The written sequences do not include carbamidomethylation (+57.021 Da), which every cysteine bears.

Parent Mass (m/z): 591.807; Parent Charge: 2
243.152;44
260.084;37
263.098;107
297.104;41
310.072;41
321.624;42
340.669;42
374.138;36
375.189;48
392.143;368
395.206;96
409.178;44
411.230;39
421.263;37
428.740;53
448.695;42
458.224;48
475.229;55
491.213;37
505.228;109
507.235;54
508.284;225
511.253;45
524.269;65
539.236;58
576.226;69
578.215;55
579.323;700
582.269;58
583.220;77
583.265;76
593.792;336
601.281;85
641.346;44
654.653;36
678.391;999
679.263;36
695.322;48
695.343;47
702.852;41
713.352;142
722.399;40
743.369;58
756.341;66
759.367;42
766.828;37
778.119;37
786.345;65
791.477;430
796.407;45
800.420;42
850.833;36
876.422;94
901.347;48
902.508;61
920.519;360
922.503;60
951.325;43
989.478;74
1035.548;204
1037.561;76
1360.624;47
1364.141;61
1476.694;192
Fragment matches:
263.10,b(2)
374.14,b(3)-H2O
392.14,b(3)
395.21,y(3)
505.23,b(4)
508.28,y(4)
579.32,y(5)
678.39,y(6)
791.48,y(7)
902.51,y(8)-H2O
920.52,y(8)
1035.55,y(9)
Hits: {"FDEIVALGYR": "99%"}
Molecular formula: C55H83N13O16 | Explained intensity: 54% | Bond coverage: 7 of 9 | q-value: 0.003 | Source protein: Coatomer subunit delta (Arcn1, Q5XJY5) | Location: 113-122 | Order not shown by the fragments: G8-R10

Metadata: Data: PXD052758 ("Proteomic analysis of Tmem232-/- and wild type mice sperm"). Sample from Mus musculus. The sample was digested using trypsin. What were the spectra measured on? timsTOF Pro. Note that fragments of known charge are reported as if singly charged.